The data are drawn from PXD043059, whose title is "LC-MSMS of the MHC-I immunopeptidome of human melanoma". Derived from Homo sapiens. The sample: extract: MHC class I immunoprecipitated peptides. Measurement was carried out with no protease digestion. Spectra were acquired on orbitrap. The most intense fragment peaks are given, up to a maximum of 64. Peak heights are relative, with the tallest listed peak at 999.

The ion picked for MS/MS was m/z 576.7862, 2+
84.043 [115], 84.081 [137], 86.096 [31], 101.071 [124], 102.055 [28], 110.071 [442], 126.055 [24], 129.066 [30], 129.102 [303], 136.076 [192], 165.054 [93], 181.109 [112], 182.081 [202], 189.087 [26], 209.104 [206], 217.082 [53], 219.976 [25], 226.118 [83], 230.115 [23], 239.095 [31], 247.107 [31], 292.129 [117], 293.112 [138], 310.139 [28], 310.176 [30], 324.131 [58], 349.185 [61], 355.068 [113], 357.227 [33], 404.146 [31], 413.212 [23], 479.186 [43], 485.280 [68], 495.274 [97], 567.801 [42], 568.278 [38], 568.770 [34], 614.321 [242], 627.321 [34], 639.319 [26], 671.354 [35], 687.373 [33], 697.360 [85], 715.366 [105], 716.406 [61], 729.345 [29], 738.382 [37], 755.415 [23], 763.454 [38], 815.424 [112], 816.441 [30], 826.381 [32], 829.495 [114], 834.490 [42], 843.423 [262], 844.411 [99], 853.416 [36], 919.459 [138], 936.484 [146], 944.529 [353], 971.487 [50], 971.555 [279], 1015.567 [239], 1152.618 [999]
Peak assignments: 84.043 [Imm-E-H2O] | 86.096 [Imm-L/I] | 101.071 [Imm-Q] | 102.055 [Imm-E] | 136.076 [Imm-Y] | 182.081 [y1+] | 292.129 [y2-H2O+] | 293.112 [y2-NH3+] | 310.139 [y2+] | 349.185 [b6-H2O++] | 357.227 [b3+] | 413.212 [b7-H2O++] | 485.280 [b4+] | 568.278 [p-NH3++] | 614.321 [b5+] | 687.373 [a6+] | 697.360 [b6-H2O+] | 715.366 [b6+] | 843.423 [b7+] | 971.487 [b8+]
Matches:
- RLSQETQQY - 99%
PTMs: none | Calculated monoisotopic mass: 1151.5571 Da | Precursor error: +0.6 ppm | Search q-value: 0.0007 | Protein: Krev interaction trapped protein 1 (KRIT1, O00522) | Protein positions: 452-460 | Organism: Homo sapiens
Probable second peptide in the scan: HADLHRLKY/2 at m/z 576.82, with 209.104 [b2+] | 310.176 [y2+] | 324.131 [b3+] | 829.495 [y6+] | 944.529 [y7+] | 971.555 [b8+] | 1015.567 [y8+]